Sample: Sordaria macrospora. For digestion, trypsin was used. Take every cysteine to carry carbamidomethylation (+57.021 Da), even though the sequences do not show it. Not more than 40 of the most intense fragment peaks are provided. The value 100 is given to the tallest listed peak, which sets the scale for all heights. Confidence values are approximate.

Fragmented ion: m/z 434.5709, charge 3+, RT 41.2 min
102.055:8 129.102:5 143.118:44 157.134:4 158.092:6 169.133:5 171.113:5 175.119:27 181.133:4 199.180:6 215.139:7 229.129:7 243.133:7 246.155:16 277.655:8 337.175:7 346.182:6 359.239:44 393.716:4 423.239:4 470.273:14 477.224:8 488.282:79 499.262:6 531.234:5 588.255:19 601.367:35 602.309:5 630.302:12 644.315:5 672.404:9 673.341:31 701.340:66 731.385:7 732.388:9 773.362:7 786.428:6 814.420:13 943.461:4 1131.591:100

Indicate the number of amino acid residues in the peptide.
Residues: 12.

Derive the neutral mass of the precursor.
The neutral mass is 1300.691 Da, from (m/z − 1.00728) × 3.

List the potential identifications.
GIGRDMALELAR
Certainty: 99%

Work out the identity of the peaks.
{"y1": 175.119, "y2": 246.155, "y3": 359.239, "y4": 488.282, "y5": 601.367, "y6": 672.404, "y10": 1131.591, "b2": 171.113, "b5": 499.262, "b6": 630.302, "b7": 701.340, "b8": 814.420, "b9": 943.461, "y1-NH3": 158.092, "y2-NH3": 229.129, "y4-H2O": 470.273, "y7-NH3++": 393.716, "a2": 143.118, "a6": 602.309, "a7": 673.341, "a8": 786.428, "internal LE-CO": 215.139, "internal LE": 243.133, "imm. E": 102.055}

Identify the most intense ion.
m/z: 1131.591 | Ion: y10 | Description: the last 10 residues (GRDMALELAR), charge 1+

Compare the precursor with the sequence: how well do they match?
The mass error is -1.0 ppm, as the calculated m/z is 434.5713.